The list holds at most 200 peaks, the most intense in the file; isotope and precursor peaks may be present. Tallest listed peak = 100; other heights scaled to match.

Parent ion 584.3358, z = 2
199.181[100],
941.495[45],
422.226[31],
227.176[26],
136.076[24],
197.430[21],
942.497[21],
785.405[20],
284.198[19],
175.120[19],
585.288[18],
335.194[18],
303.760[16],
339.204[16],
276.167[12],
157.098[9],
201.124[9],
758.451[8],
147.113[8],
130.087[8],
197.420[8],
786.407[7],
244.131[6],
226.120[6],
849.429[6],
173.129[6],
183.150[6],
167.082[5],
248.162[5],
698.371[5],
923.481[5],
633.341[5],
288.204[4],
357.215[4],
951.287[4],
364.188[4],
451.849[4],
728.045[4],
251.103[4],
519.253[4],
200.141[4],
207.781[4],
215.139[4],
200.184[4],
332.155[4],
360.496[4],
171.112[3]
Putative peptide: IIGVSLYSSTK
Conf.: very high, 99%
Modifications: none
Molecular formula: C53H90N12O17
Theoretical neutral mass: 1166.6547 Da
Cleavages seen: 8 of 10
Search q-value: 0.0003
Taxon: Equus caballus
Precursor neutral mass: 1166.657 Da
Residues whose order the peaks leave open: L6-Y7
Explained peaks: 130.087 is y(1)-NH3, 136.076 is Y immonium, 147.113 is y(1), 157.098 is internal-GV, 171.112 is internal-IG, 173.129 is internal-SL-CO, 199.181 is a(2), 200.184 is a(2) isotope, 201.124 is internal-SL, 226.120 is internal-GVS-H2O, 227.176 is b(2), 244.131 is internal-GVS, 248.162 is y(2), 251.103 is internal-YS, 284.198 is b(3), 335.194 is y(3), 357.215 is internal-IGVS, 364.188 is internal-SLY, 422.226 is y(4), 698.371 is y(6), 785.405 is y(7), 786.407 is y(7) isotope, 923.481 is y(9)-H2O, 941.495 is y(9), 942.497 is y(9) isotope

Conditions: Sampled organism(s): Equus caballus. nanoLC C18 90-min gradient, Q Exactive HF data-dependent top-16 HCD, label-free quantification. Sample details: material: dental pulp of cheek tooth; extract: guanidine hydrochloride extract. The proteins underwent trypsin digestion. Instrument: Q Exactive HF.